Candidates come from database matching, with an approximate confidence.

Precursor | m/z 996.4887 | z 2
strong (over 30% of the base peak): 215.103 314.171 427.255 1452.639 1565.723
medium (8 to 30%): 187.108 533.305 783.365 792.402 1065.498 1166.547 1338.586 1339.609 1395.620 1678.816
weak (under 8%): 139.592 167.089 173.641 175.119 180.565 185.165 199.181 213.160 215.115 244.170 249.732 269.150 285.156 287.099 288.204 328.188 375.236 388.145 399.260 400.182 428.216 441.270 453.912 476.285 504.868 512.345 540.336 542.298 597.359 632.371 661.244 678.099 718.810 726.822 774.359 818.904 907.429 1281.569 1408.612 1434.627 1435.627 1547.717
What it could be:
1) DVVIIGGGDTGTDC[Carbamidomethyl]VGTSLR: 99%
Calculated monoisotopic mass: 1990.9630 Da | Mass error: -0.1 ppm | Share of listed intensity explained: 91% | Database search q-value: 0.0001 | Precursor neutral mass: 1990.963 Da | Order taken from the database: D1-V2, G11-T12
Peak annotations: 175.119 (y1), 288.204 (y2), 375.236 (y3), 476.285 (y4), 533.305 (y5), 632.371 (y6), 792.402 (y7), 907.429 (y8), 1065.498 (y10), 1166.547 (y11), 1281.569 (y12), 1338.586 (y13), 1395.620 (y14), 1452.639 (y15), 726.822 (y15++), 1565.723 (y16), 783.365 (y16++), 1678.816 (y17), 215.103 (b2), 314.171 (b3), 427.255 (b4), 540.336 (b5), 597.359 (b6), 1434.627 (y15-H2O), 1435.627 (y15-NH3), 1547.717 (y16-H2O), 774.359 (y16-H2O++), 187.108 (a2), 399.260 (a4), 512.345 (a5), 185.165 (VI-CO internal), 213.160 (VI internal), 285.156 (IGGG internal), 287.099 (GGGD internal)

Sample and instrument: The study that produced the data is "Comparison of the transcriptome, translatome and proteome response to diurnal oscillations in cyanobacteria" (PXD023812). The sample under study is from Synechocystis sp. PCC 6803 substr. GT-I. Sample conditions: strain: PCC 6803 substrain GT-I; material: cells; medium: BG-11; setting: turbidostat photobioreactor, artificial day-night light regime, 7% CO2. The protease here was trypsin. MS2 spectra: HCD, acquired on Q Exactive HF.